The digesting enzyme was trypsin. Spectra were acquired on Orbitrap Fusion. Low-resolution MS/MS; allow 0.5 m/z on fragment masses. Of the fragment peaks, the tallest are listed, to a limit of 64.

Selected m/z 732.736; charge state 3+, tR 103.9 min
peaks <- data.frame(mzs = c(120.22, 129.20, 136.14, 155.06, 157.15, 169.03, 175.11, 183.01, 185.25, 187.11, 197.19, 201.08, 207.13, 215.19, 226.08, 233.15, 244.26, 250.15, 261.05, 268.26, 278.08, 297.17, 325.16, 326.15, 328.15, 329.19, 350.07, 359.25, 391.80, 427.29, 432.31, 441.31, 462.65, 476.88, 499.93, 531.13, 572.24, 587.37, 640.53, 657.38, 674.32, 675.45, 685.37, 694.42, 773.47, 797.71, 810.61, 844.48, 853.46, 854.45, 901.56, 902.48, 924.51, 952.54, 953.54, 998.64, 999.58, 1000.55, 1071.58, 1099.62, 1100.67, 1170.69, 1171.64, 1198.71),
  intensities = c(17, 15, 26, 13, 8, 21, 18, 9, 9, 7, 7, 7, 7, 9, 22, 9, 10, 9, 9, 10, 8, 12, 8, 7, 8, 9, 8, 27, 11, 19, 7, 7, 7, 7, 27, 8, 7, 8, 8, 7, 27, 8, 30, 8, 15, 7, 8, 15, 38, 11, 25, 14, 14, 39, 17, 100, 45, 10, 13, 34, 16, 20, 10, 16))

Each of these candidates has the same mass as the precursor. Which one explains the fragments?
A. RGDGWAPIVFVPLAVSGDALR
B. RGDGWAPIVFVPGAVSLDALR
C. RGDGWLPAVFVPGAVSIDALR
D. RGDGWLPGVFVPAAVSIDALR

C: RGDGWLPAVFVPGAVSIDALR. Looking at matched b and y ions, we get 14 for A, 17 for B, 19 for C and 10 for D.

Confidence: 0.99
Identified fragments:
120.22 imm. F
129.20 a1
157.15 y1-H2O
175.11 y1
197.19 b2-NH3
329.19 b3
359.25 y3
391.80 b7^2
427.29 b8^2
476.88 b9^2
499.93 y10^2
572.24 b5
587.37 y5
674.32 y6
675.45 y6 isotope
685.37 b6
773.47 y7
844.48 y8
853.46 b8
854.45 b8 isotope
901.56 y9
902.48 y9 isotope
924.51 a9
952.54 b9
953.54 b9 isotope
998.64 y10
999.58 y10 isotope
1099.62 b10
1100.67 b10 isotope
1198.71 b11